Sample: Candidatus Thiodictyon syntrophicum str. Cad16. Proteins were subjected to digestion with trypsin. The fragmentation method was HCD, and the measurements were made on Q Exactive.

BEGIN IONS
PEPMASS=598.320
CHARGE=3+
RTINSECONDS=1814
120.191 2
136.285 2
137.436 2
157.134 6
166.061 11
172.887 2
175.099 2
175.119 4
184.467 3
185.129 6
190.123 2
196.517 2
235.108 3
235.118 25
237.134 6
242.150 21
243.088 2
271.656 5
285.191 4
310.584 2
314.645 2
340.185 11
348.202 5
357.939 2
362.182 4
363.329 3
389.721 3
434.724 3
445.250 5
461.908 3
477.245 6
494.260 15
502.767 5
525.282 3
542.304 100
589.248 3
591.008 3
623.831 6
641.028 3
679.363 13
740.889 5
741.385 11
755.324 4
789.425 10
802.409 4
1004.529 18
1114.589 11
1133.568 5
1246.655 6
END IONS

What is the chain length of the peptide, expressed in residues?
Its length is 17 residues.

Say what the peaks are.
y1 +R at 175.119, y4 +AAQ at 445.250, y5 +P at 542.304, y5^2+ at 271.656, y6 +H at 679.363, y6^2+ at 340.185, y7^2+ +V at 389.721, y9 +PE at 1004.529, y9^2+ at 502.767, y10 +E at 1133.568, y11 +I at 1246.655, y11^2+ at 623.831, y13^2+ +PH at 740.889, b2 +LA at 185.129, b3 +G at 242.150, b8 at 789.425, b11 +PEV at 1114.589, y5-NH3 at 525.282, a2 at 157.134, int. PH at 235.118, int. VH at 237.134, int. PHI at 348.202, int. PHIE at 477.245

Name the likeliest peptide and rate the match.
LAGAPHIEPEVHPAAQR, secure

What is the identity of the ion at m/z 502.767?
The peak at m/z 502.767 is assigned to y9^2+, which represents the last 9 residues (PEVHPAAQR), charge 2+.

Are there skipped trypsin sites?
Missed cleavages: none.

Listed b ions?
b2, b3, b8 and b11.

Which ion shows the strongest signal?
The ion y5 accounts for m/z 542.304: the last 5 residues (PAAQR), charge 1+.